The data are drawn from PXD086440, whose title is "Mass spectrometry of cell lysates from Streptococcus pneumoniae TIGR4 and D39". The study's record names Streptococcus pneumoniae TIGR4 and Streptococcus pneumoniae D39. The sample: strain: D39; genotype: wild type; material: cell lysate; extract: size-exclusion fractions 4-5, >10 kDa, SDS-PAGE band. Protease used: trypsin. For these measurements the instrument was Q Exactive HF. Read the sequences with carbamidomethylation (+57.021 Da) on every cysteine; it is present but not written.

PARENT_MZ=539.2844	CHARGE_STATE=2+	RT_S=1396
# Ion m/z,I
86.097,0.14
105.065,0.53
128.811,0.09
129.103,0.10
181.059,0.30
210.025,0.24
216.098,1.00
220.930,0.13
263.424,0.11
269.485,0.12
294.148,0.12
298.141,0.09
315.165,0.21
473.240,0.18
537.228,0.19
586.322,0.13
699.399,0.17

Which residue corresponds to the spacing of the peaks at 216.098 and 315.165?
Peak-to-peak difference 99.067; matches valine (V), residue mass 99.068.

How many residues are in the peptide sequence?
A total of 9 residues.

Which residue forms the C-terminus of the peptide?
K (lysine).

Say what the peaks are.
86.097: imm L/I | 129.103: y1-H2O | 216.098: b2 | 294.148: y2 | 298.141: b3-NH3 | 315.165: b3 | 537.228: y4 | 586.322: y5-CH4SO | 699.399: y6-CH4SO

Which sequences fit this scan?
SQVLINEM[+15.9949]K, probability 99%

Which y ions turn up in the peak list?
y2 and y4.

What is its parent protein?
Aminopeptidase (pepN, A0A0H2ZN13, Streptococcus pneumoniae), residues 676 to 684.

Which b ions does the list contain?
b2 and b3.

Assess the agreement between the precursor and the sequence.
Error in ppm: +0.6 (calculated m/z 539.2841).